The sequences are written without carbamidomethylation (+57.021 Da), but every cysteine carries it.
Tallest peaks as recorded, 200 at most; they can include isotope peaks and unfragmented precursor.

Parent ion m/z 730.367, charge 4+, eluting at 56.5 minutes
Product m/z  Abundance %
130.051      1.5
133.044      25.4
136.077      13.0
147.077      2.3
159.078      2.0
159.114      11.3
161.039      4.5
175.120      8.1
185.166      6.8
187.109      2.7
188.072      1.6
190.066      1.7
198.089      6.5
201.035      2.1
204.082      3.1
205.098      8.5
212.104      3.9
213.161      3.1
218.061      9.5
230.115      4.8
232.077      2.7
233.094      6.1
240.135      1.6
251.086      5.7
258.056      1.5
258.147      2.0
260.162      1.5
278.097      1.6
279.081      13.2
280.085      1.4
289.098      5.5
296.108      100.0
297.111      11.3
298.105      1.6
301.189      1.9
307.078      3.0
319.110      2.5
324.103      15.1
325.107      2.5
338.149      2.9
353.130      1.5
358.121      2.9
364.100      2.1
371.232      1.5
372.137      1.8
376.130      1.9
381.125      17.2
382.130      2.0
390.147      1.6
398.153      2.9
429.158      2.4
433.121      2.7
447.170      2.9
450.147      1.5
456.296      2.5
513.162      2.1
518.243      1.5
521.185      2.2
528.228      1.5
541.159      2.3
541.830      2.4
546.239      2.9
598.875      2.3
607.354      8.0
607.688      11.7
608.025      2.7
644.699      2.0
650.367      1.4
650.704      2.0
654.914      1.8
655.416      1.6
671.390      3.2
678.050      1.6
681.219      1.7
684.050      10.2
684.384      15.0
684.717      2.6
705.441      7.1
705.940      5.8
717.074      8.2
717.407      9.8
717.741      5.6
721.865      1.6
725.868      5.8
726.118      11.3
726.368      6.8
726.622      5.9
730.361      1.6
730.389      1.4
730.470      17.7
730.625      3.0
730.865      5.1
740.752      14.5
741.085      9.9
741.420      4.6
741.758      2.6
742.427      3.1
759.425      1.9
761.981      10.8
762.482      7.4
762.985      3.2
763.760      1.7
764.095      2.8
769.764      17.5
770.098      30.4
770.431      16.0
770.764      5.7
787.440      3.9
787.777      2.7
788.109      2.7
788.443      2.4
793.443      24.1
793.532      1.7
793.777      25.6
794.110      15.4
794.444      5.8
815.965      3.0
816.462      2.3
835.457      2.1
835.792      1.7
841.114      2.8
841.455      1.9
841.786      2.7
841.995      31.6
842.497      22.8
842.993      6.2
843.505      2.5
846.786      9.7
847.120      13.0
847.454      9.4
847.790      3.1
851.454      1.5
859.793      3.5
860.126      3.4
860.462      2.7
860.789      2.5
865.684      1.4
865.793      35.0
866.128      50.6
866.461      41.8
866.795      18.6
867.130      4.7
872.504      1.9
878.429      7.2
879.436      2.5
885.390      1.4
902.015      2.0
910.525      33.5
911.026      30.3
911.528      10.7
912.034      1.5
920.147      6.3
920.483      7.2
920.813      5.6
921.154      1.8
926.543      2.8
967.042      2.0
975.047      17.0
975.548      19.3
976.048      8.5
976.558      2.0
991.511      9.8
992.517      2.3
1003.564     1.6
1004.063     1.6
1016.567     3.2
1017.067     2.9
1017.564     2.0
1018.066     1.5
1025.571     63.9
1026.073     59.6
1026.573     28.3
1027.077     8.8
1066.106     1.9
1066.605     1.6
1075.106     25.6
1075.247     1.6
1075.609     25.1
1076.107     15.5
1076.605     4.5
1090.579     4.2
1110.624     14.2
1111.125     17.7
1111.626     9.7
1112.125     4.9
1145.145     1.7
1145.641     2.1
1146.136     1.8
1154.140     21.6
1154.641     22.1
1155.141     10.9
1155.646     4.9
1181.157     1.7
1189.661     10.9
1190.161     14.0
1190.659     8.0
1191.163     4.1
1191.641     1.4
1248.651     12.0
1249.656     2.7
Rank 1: CYGCASAVTEHCITLLRALATNPALR
How sure: 0.99
Elemental formula: C123H204N38O38S3 | Calculated monoisotopic mass: 2917.4361 Da | Explained intensity: 83% | Bond coverage: 19 of 25 | Order not shown by the fragments: A18-A20, T21-N22, P23-L25
Assigned peaks: a1 = 133.044; imm Y = 136.077; int AS = 159.078; y1 = 175.120; int GC-CO = 190.066; int CA-CO = 204.082; int NP = 212.104; int GC = 218.061; int ASA = 230.115; int CA = 232.077; int SAV-H2O = 240.135; int SAV = 258.147; int GCA = 289.098; a2 = 296.108; a2 isotope = 297.111; int CAS = 319.110; b2 = 324.103; b2 isotope = 325.107; a3 = 353.130; int GCAS = 376.130; b3 = 381.125; b3 isotope = 382.130; int CASA = 390.147; y4 = 456.296; a4 = 513.162; b4 = 541.159; y10++ = 541.830; y16+++ = 607.354; y16+++ isotope = 607.688; y16+++ 2nd isotope = 608.025; y17+++ = 650.367; y17+++ isotope = 650.704; y12++ = 654.914; y12++ isotope = 655.416; y6 = 671.390; b6-H2O = 681.219; y18+++ = 684.050; y18+++ isotope = 684.384; y18+++ 2nd isotope = 684.717; y13++ = 705.441; y13++ isotope = 705.940; y19+++ = 717.074; y19+++ isotope = 717.407; y19+++ 2nd isotope = 717.741; precursor-H2O++++ = 725.868; precursor-NH3++++ = 726.118; precursor-NH3++++ isotope = 726.368; precursor-NH3++++ 2nd isotope = 726.622; y20+++ = 740.752; y20+++ isotope = 741.085; y20+++ 2nd isotope = 741.420; y20+++ 3rd isotope = 741.758; y14++ = 761.981; y14++ isotope = 762.482; y14++ 2nd isotope = 762.985; y21+++ = 769.764; y21+++ isotope = 770.098; y21+++ 2nd isotope = 770.431; y21+++ 3rd isotope = 770.764; y22+++ = 793.443; y22+++ isotope = 793.777; y22+++ 2nd isotope = 794.110; y22+++ 3rd isotope = 794.444; y15++ = 841.995; y15++ isotope = 842.497; y15++ 2nd isotope = 842.993; y23+++ = 846.786; y23+++ isotope = 847.120; y23+++ 2nd isotope = 847.454; y23+++ 3rd isotope = 847.790; y24+++ = 865.793; y24+++ isotope = 866.128; y24+++ 2nd isotope = 866.461; y24+++ 3rd isotope = 866.795; y16-NH3++ = 902.015; y16++ = 910.525; y16++ isotope = 911.026; y16++ 2nd isotope = 911.528; y16++ 3rd isotope = 912.034; y25+++ = 920.147; y25+++ isotope = 920.483; y25+++ 2nd isotope = 920.813; y25+++ 3rd isotope = 921.154; y9 = 926.543; y17++ = 975.047; y17++ isotope = 975.548; y17++ 2nd isotope = 976.048; y17++ 3rd isotope = 976.558; y18-H2O++ = 1016.567; y18-H2O++ isotope = 1017.067; y18-H2O++ 2nd isotope = 1017.564; y18-H2O++ 3rd isotope = 1018.066; y18++ = 1025.571; y18++ isotope = 1026.073; y18++ 2nd isotope = 1026.573; y18++ 3rd isotope = 1027.077; y19-H2O++ = 1066.106; y19-H2O++ isotope = 1066.605; y19++ = 1075.106; y19++ isotope = 1075.609; y19++ 2nd isotope = 1076.107; y19++ 3rd isotope = 1076.605; y20++ = 1110.624; y20++ isotope = 1111.125; y20++ 2nd isotope = 1111.626; y20++ 3rd isotope = 1112.125; y21-H2O++ = 1145.145; y21-H2O++ isotope = 1145.641; y21-H2O++ 2nd isotope = 1146.136; y21++ = 1154.140; y21++ isotope = 1154.641; y21++ 2nd isotope = 1155.141; y21++ 3rd isotope = 1155.646; y22-NH3++ = 1181.157; y22++ = 1189.661; y22++ isotope = 1190.161; y22++ 2nd isotope = 1190.659; y22++ 3rd isotope = 1191.163

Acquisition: Peptides were produced with trypsin as the protease. Acquisition details: instrument Orbitrap Exploris 480, fragmentation HCD.